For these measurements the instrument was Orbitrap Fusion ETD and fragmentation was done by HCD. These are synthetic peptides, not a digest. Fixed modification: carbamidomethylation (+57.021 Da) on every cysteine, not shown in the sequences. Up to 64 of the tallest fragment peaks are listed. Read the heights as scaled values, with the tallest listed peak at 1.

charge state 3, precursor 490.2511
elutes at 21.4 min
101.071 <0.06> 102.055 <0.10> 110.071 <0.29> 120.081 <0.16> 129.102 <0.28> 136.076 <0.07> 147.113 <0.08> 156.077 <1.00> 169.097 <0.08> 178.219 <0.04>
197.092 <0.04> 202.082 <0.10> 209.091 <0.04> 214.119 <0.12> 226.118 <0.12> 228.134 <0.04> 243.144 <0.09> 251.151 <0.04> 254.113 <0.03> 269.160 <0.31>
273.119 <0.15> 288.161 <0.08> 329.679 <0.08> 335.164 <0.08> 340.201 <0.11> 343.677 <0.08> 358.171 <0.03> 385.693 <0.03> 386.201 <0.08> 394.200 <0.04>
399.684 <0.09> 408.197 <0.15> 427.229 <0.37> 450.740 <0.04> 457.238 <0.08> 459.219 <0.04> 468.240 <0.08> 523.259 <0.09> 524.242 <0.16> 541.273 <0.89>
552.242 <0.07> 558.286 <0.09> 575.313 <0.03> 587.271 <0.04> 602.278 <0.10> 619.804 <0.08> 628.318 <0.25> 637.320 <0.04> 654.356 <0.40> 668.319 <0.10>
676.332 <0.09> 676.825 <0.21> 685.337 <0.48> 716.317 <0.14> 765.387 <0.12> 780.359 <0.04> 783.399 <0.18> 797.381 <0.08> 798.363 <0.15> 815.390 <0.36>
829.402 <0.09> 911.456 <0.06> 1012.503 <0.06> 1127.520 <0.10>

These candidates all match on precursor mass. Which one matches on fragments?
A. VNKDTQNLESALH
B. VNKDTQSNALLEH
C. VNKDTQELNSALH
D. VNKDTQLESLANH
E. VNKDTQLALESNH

Answer: C
Per candidate, the matched b and y ions number 14 for A, 11 for B, 17 for C, 12 for D and 11 for E.

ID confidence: 99%
Peak assignments: y1 156.077, y2 269.160, y3 340.201, y4 427.229, y5 541.273, y6 654.356, y7 783.399, y8 911.456, y9 1012.503, y11²⁺ 628.318, y12²⁺ 685.337, b2 214.119, b4 457.238, b5 558.286, b6²⁺ 343.677, b7 815.390, b7²⁺ 408.197, y2-H2O 251.151, y5-H2O 523.259, y5-NH3 524.242, y7-H2O 765.387, y11-NH3²⁺ 619.804, y12-H2O²⁺ 676.332, y12-NH3²⁺ 676.825, b2-NH3 197.092, b6-NH3²⁺ 335.164, b7-H2O 797.381, b7-NH3 798.363, b7-NH3²⁺ 399.684, internal-NS 202.082, internal-LN 228.134, internal-NK 243.144, internal-NSA 273.119, internal-NKD 358.171, internal-LNSA 386.201, internal-NKDT 459.219, immonium Q 101.071, immonium E 102.055, immonium H 110.071